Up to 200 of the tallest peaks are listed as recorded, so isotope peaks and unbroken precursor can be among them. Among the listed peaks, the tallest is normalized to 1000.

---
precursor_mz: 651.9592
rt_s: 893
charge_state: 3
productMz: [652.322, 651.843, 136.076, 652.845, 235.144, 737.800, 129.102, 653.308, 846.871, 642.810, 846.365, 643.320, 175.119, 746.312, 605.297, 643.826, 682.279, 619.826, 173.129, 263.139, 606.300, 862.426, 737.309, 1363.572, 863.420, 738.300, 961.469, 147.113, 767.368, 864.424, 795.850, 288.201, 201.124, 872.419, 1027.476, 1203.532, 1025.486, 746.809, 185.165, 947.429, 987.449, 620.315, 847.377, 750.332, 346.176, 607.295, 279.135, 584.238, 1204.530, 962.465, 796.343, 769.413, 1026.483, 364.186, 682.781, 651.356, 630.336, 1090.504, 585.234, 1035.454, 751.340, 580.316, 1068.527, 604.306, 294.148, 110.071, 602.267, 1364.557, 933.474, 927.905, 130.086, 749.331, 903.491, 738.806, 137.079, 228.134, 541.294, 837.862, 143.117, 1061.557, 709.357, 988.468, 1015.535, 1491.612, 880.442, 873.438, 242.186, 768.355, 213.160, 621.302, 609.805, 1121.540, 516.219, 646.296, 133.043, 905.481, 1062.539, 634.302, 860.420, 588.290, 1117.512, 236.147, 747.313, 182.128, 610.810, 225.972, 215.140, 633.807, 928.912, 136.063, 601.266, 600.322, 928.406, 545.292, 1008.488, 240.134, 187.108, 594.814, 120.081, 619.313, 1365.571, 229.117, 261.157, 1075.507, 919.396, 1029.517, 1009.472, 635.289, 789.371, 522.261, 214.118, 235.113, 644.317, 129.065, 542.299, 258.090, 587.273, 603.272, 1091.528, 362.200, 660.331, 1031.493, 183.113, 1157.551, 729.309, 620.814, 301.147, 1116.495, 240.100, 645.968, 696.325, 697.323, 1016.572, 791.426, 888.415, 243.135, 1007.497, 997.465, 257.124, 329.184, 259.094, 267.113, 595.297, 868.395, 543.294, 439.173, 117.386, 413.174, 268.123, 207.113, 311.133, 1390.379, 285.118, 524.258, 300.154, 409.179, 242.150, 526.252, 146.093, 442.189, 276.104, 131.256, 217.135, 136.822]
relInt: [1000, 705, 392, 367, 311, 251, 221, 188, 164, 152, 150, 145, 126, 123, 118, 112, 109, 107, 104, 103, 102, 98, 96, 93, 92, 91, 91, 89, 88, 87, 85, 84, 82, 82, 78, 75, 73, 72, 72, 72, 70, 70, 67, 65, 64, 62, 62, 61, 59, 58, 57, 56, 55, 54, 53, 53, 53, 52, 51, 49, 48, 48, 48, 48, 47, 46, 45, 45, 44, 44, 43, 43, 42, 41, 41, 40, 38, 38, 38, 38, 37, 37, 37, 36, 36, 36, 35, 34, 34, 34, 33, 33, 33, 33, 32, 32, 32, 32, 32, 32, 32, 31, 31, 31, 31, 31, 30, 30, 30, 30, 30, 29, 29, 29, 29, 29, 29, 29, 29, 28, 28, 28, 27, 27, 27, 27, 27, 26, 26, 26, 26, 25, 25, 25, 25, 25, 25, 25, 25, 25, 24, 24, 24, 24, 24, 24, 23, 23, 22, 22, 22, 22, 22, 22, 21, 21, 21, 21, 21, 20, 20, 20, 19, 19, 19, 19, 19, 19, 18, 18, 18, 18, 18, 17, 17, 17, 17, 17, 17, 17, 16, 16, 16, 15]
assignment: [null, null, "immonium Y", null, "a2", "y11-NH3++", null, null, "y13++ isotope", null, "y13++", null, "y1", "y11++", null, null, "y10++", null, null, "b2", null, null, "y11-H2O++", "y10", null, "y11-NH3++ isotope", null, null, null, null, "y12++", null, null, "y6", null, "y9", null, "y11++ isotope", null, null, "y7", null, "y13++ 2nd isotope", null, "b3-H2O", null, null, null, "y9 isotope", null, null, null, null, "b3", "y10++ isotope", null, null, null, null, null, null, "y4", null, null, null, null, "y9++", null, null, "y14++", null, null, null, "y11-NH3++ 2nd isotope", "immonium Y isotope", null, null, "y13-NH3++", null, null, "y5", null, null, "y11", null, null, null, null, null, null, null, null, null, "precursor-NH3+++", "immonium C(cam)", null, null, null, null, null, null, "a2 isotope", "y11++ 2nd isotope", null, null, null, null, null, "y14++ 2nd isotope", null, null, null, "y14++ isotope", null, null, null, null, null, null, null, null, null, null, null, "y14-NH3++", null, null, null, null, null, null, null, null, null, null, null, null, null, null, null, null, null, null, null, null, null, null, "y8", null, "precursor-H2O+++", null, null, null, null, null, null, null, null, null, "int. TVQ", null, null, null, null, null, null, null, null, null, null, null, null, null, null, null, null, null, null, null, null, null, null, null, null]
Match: VYTVQC(cam)SEDYENYKR 99%
Modified residues: carbamidomethylation on C6
Calculated monoisotopic mass: 1952.8574 Da
Precursor error: -0.9 ppm
Share of listed intensity explained: 29%
Bond coverage: 12 of 14
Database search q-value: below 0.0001

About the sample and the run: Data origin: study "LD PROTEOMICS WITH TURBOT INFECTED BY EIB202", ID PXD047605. organism=Scophthalmus maximus. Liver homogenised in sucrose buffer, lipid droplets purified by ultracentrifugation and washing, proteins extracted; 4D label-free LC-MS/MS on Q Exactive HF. Experimental condition: material: liver lipid droplets; time: 48 hours post-injection; treatment: PBS injection (control). Protease for the digest: trypsin. The peptide ions were fragmented by HCD; the mass spectrometer was Q Exactive HF.